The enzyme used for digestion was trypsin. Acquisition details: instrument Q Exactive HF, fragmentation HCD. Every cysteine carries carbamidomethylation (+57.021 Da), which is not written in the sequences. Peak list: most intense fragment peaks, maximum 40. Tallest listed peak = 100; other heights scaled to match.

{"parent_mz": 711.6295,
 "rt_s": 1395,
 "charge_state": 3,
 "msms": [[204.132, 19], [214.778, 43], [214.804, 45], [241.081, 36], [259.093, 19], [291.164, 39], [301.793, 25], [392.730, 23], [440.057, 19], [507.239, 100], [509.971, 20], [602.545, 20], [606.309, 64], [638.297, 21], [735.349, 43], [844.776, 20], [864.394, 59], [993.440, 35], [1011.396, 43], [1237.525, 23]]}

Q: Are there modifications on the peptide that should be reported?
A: No.

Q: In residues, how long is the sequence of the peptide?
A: 18 residues in total.

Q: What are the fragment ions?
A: {"y2": 204.132, "int EE-H2O": 241.081, "int EE": 259.093, "y3": 291.164, "y5": 507.239, "y6": 606.309, "b5": 638.297, "y7": 735.349, "y8": 864.394, "y9": 993.440, "b8": 1011.396, "y11": 1237.525}

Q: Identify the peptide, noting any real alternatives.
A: KHQEDEEDEEEEVSESGK (prob. 99%)

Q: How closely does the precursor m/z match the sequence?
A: Computed m/z 711.6295, giving +0.1 ppm error.